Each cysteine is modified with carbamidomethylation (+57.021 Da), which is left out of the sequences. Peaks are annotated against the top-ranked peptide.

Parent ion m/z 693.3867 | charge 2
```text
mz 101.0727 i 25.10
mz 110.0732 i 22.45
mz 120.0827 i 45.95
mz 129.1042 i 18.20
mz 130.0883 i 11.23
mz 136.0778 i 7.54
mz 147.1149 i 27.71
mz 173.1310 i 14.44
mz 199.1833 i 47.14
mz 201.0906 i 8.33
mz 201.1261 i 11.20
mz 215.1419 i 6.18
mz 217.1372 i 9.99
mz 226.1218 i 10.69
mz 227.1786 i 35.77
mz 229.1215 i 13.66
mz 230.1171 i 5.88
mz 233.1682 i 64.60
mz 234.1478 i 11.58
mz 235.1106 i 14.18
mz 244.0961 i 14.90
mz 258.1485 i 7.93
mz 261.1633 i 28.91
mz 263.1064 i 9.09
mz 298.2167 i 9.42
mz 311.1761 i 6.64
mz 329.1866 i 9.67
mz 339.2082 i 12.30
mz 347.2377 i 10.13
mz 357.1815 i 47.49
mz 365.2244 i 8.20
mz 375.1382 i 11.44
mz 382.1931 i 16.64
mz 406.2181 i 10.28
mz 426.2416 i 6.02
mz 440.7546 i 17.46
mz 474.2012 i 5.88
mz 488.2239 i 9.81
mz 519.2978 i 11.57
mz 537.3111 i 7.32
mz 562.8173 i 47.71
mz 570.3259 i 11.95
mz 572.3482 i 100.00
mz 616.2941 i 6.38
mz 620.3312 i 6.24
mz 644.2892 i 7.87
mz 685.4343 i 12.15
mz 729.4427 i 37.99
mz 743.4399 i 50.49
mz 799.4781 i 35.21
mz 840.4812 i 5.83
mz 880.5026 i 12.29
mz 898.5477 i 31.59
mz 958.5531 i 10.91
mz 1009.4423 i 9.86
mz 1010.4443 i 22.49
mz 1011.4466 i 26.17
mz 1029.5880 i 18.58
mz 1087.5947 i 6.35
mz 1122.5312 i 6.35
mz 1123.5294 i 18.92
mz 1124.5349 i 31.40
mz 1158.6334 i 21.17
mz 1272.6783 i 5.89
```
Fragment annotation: 101.0727 -> Q immonium | 129.1042 -> y1-H2O | 130.0883 -> y1-NH3 | 147.1149 -> y1 | 201.1261 -> a2 | 229.1215 -> b2 | 234.1478 -> y2 | 329.1866 -> a3 | 339.2082 -> internal IPQ | 347.2377 -> y3 | 357.1815 -> b3 | 375.1382 -> internal DQM | 426.2416 -> internal PQLS | 488.2239 -> b4 | 570.3259 -> y10-H2O++ | 572.3482 -> y5 | 685.4343 -> y6 | 799.4781 -> y7 | 898.5477 -> y8 | 1029.5880 -> y9 | 1272.6783 -> y11
Rank 1: IDQMVNIPQLSK - 99%
Mods: none | Precursor mass error: +14.7 ppm | Order not fixed by the main ion series: P8-Q9

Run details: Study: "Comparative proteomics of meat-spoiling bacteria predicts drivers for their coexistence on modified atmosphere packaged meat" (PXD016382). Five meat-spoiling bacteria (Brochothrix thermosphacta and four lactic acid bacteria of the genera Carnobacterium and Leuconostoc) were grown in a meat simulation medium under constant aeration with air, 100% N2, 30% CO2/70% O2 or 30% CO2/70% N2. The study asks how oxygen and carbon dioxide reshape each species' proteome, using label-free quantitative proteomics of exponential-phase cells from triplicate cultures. Cleavage enzyme: trypsin. Measured on Q Exactive HF-X (HCD).